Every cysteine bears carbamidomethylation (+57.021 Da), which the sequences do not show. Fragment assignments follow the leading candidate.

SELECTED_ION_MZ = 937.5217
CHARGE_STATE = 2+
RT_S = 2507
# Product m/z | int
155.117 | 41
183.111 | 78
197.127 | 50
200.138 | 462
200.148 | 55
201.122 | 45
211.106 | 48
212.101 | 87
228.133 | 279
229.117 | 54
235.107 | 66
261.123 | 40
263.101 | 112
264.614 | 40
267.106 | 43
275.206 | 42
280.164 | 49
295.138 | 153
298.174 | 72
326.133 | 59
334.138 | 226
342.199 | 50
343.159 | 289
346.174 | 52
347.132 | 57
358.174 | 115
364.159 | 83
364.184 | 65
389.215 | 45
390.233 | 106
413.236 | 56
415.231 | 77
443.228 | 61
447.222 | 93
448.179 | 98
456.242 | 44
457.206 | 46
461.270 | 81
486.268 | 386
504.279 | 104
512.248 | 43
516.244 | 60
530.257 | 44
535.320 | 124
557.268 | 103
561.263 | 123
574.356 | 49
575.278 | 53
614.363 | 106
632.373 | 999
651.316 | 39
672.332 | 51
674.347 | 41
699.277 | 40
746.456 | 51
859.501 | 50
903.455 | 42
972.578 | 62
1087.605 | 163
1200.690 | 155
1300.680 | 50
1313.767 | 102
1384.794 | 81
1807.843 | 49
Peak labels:
275.206,y2+
535.320,y4+
632.373,y5+
859.501,y7+
972.578,y8+
1087.605,y9+
1200.690,y10+
1313.767,y11+
228.133,b2+
343.159,b3+
561.263,b5+
674.347,b6+
211.106,b2-NH3+
326.133,b3-NH3+
200.138,a2+
201.122,int ID-CO
229.117,int ID
235.107,int DF-CO
261.123,int PY
263.101,int DF
334.138,int DFA
342.199,int LLD
358.174,int PPY
389.215,int PYK
413.236,int ALLD
447.222,int IDFA
456.242,int LDIN
486.268,int PPYK
Peptide: NIDFALLDINLPPYKK
Conf.: 99%
Next best: nothing close
Mods: none
Matched intensity: 65%
Source protein: Response regulator receiver protein (Fjoh_2083, A5FI58)
Protein positions: 56-71
Neutral mass: 1873.029 Da
Order not shown by the fragments: N1-I2, F4-A5, N10-L11, P13-Y14

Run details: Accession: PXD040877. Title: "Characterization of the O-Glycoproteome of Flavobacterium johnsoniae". The sample is from Flavobacterium johnsoniae UW101. Sample details: strain: UW101; material: soluble fraction; extract: SDS-PAGE gel bands, trypsin digest. Protease used: trypsin. Data acquired on Orbitrap Fusion Lumos.